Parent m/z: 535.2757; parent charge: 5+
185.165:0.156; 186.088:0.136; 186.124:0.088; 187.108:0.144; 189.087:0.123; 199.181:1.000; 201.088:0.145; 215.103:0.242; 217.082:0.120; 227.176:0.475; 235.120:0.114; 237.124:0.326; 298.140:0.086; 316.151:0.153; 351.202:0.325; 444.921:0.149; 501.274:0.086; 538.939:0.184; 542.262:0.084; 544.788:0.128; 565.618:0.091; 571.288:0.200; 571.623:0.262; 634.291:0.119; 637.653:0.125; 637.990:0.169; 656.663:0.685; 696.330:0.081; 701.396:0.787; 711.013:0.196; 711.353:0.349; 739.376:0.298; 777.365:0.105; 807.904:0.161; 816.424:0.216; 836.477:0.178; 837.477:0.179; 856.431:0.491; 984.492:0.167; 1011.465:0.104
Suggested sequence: IIVDTYGGAAPHGGGAFSGKDPSKVDR
Estimated confidence: very likely
Lower-ranked matches: -
Mods: none; Formula: C117H182N34O38; Calculated monoisotopic mass: 2671.3354 Da; Explained intensity: 81%; Cleavages seen: 11 of 26; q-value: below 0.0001
What each peak is: 186.088 = GGA internal; 186.124 = GK internal; 187.108 = VD-CO internal; 189.087 = DT-CO internal; 199.181 = a2; 215.103 = VD internal; 217.082 = DT internal; 227.176 = b2; 235.120 = PH internal; 298.140 = VDT-H2O internal; 316.151 = VDT internal; 351.202 = y6^2; 501.274 = y9^2; 538.939 = y16^3; 544.788 = y10^2; 571.288 = y17^3; 571.623 = y17^3 iso1; 637.653 = y20^3; 637.990 = y20^3 iso1; 656.663 = y21^3; 701.396 = y6; 711.013 = y22^3; 711.353 = y22^3 iso1; 739.376 = y15^2; 807.904 = y16^2; 816.424 = y7; 856.431 = y17^2; 984.492 = y21^2

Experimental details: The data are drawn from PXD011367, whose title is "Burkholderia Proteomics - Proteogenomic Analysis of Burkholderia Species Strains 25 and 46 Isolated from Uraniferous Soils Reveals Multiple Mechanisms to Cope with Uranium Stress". Sample source (organism): Burkholderia sp. H5.7(2011). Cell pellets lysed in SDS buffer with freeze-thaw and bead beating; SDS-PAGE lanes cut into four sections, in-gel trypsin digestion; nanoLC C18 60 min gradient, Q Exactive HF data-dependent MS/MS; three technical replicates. Conditions of this sample: strain: SRS-46; genome: SAMN08567954; material: cells; treatment: untreated (no uranium); dose: 0 µM uranium; time: 1 day; medium: 4 M medium with 0.04% yeast extract. Digestion protease: trypsin.